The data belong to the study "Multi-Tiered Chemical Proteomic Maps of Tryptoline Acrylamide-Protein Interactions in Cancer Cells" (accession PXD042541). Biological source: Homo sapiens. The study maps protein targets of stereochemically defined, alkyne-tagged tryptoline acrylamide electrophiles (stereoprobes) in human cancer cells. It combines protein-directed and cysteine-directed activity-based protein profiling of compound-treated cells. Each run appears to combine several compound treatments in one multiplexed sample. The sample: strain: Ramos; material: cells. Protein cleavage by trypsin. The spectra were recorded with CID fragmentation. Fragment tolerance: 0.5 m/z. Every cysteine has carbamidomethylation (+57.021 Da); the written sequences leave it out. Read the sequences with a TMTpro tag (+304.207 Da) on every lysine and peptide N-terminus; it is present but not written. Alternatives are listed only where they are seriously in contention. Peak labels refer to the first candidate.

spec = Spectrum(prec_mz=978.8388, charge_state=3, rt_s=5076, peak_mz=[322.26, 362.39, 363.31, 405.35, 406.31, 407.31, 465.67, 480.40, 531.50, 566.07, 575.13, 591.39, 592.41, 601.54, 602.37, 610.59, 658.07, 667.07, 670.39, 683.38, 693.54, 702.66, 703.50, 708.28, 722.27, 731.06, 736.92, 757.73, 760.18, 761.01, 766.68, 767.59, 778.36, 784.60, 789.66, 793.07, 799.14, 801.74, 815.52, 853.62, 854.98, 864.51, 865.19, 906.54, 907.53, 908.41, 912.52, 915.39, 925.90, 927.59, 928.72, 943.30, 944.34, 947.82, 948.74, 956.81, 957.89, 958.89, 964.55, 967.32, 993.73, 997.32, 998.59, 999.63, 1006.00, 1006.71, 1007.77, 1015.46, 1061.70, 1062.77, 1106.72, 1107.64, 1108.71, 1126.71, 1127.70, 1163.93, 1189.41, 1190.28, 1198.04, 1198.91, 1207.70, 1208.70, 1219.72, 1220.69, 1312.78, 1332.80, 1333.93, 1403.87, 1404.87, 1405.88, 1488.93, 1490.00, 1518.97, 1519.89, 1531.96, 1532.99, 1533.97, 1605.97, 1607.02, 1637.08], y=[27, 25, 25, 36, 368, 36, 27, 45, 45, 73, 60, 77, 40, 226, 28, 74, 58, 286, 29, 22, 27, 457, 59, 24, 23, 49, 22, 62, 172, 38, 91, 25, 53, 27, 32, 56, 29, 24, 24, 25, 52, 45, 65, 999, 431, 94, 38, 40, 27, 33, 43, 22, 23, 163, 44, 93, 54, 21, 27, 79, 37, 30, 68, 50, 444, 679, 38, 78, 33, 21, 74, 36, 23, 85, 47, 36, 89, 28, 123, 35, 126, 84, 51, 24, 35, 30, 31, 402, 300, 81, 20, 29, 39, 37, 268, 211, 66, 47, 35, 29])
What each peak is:
mz,ion
405.35,y3
591.39,y5
906.54,y8
1106.72,y10
1207.70,y11
702.66,y13++
406.31,b1
784.60,b5
947.82,b6
1061.70,b7
1219.72,b9
1332.80,b10
667.07,b10++
956.81,b16-H2O++
1006.00,b17-H2O++
766.68,y14++ or b12++
1403.87,b11 or y13
1531.96,b12 or y14
407.31,b1 13C
907.53,y8 13C
948.74,b6 13C
1062.77,b7 13C
1107.64,y10 13C
1208.70,y11 13C
1220.69,b9 13C
1333.93,b10 13C
Sequence: TPPPSYNSALAQPVTTVPSMGETER
Conf.: confident, 99%
PTMs: only the fixed ones
Chemical formula: C121[13C]7H205N31[15N]2O43S
Theoretical neutral mass: 2933.4765 Da
Mass error: +6.1 ppm
Backbone bonds with an ion: 12 of 24
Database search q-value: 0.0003
Protein: UV radiation resistance-associated gene protein (UVRAG, Q9P2Y5)
Residues: 518-542
Measured neutral mass: 2933.495 Da
Order not shown by the fragments: P2-S5, S8-A9, A11-Q12, P13-V14, T16-V17, P18-M20, G21-E22, T23-R25